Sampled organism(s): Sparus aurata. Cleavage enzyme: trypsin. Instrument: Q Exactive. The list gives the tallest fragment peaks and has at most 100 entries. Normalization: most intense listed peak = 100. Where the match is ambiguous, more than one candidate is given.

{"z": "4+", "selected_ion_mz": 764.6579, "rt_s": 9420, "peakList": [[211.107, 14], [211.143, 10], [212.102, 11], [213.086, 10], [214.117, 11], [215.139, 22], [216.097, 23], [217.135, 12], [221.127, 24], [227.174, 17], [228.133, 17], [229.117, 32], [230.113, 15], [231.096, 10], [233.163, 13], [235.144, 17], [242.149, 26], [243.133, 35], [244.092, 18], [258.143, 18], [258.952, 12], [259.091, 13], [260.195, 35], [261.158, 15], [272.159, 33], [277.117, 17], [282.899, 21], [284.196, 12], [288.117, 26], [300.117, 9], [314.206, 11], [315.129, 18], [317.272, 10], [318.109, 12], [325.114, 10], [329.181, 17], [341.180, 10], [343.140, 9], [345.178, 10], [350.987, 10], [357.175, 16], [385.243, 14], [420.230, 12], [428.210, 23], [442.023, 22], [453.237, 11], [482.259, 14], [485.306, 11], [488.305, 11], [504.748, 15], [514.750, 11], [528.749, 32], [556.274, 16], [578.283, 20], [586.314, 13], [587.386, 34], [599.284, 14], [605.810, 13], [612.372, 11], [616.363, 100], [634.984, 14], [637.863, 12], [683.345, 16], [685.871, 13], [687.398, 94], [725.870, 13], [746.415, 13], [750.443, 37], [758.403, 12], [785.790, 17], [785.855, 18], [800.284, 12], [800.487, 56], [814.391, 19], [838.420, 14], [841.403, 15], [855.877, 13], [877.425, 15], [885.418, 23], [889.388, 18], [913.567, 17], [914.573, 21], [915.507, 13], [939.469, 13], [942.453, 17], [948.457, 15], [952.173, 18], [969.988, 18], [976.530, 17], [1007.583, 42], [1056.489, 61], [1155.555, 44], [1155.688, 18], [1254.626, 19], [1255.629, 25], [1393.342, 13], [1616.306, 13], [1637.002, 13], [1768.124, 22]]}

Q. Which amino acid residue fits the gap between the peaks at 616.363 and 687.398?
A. The gap is 71.035, which matches alanine (A), residue mass 71.037.

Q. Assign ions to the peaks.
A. 260.195 (y2 +IK), 488.305 (y4 +DI), 616.363 (y6 +GA), 687.398 (y7 +A), 800.487 (y8 +L), 913.567 (y9 +I), 1155.688 (y11 +EL), 683.345 (b6), 814.391 (b7 +M), 885.418 (b8 +A), 942.453 (b9 +G), 1056.489 (b10 +N), 528.749 (b10(2+)), 1155.555 (b11 +V), 578.283 (b11(2+)), 1254.626 (b12 +V), 877.425 (b17-18(2+)), 217.135 (a2), 242.149 (LAG internal), 244.092 (GAD internal), 258.143 (VTG internal), 288.117 (TGE internal), 315.129 (AGAD internal), 318.109 (GEM internal), 357.175 (GADI internal), 1255.629 (b12 13C)

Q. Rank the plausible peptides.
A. FPSHTIMAGNVVTGEMVEELILAGADIIK (fairly confident)

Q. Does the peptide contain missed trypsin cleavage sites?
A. No missed sites.